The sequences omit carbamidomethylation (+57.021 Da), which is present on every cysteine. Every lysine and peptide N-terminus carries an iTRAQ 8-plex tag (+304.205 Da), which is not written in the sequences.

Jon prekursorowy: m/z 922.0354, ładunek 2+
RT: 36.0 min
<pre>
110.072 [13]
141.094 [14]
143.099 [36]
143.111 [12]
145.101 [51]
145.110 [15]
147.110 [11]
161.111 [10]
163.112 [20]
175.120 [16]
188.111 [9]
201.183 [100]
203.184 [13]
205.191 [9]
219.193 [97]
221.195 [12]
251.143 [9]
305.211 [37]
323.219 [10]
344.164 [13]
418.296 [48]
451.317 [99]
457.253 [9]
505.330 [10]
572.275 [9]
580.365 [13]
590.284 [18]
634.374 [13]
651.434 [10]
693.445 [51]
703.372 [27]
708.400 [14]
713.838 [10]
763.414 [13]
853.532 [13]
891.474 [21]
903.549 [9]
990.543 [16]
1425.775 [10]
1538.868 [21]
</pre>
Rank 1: LSEEQVTTSLK (secure)
Modifications: only the fixed ones
Elemental formula: C66[13C]14H139N19[15N]2O27
Monoisotopic mass: 1842.0560 Da
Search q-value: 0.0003
Species: Penaeus vannamei
Neutral mass: 1842.056 Da
Identified fragments:
ion	m/z
cleaved tag	305.211
b1	418.296
y1	451.317
b2	505.330
b3	634.374
y3	651.434
b4	763.414
y5	853.532
b5	891.474
b6	990.543
y10	1425.775

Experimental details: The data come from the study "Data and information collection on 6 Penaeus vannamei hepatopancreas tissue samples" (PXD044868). Sample species: Penaeus vannamei. Conditions of this sample: material: hepatopancreas; treatment: white spot syndrome virus infection; time: 12 h post infection. The protease used was trypsin. The spectra were recorded on Q Exactive HF.